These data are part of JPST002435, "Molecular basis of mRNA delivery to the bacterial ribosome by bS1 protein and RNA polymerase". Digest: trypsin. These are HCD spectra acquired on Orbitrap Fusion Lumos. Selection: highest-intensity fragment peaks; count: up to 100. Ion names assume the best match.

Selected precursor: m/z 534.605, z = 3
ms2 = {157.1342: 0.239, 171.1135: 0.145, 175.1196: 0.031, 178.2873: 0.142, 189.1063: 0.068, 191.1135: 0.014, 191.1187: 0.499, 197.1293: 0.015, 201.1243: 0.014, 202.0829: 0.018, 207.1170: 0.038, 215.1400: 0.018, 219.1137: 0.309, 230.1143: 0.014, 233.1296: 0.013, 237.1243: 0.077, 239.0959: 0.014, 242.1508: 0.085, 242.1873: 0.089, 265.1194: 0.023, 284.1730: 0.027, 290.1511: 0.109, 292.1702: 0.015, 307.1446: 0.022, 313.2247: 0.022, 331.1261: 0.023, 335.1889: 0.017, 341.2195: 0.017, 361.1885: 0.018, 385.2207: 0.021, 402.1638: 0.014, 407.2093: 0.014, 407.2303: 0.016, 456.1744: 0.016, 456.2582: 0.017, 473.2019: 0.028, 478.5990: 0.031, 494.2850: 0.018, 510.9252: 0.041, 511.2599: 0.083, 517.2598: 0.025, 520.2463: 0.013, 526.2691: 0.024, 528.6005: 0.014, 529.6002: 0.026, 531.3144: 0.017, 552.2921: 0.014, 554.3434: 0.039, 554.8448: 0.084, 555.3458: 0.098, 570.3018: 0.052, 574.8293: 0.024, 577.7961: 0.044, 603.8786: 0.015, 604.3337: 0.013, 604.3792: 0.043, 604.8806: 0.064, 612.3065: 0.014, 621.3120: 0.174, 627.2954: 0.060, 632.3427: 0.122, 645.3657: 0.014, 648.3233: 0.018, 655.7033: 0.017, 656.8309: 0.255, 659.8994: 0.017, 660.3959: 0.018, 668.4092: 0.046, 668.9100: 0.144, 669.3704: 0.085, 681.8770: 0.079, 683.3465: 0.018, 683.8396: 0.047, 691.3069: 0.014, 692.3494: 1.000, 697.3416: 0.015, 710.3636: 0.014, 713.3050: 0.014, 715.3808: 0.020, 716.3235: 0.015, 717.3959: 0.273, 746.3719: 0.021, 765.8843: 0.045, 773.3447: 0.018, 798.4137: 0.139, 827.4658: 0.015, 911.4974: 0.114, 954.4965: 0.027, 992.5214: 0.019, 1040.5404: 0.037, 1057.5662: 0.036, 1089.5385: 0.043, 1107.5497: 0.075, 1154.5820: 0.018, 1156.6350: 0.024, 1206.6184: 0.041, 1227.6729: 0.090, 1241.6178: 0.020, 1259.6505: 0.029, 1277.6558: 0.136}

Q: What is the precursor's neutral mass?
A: Mass (neutral) 1600.793 Da, computed as (m/z − 1.00728) × 3.

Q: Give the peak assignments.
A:
ion	m/z
y2 +HK	284.1730
y3 +T	385.2207
y4 +A	456.2582
y5 +N	570.3018
y6 +V	669.3704
y6++	335.1889
y7 +E	798.4137
y8 +L	911.4974
y9 +E	1040.5404
y10 +N	1154.5820
y10++	577.7961
y11 +S	1241.6178
y11++	621.3120
y12++ +A	656.8309
y13++ +A	692.3494
y14++ +F	765.8843
y14+++	510.9252
b2 +AF	219.1137
b3 +A	290.1511
b4 +A	361.1885
b7 +SNE	691.3069
y5-H2O	552.2921
y11-H2O++	612.3065
y12-NH3++	648.3233
y13-H2O++	683.3465
y13-NH3++	683.8396
a2	191.1187
parent-H2O+++	528.6005
int SN	202.0829
int AAS	230.1143
int SNE	331.1261
int ASNE	402.1638

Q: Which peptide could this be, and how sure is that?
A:
1. AFAASNELEVNATHK [0.99]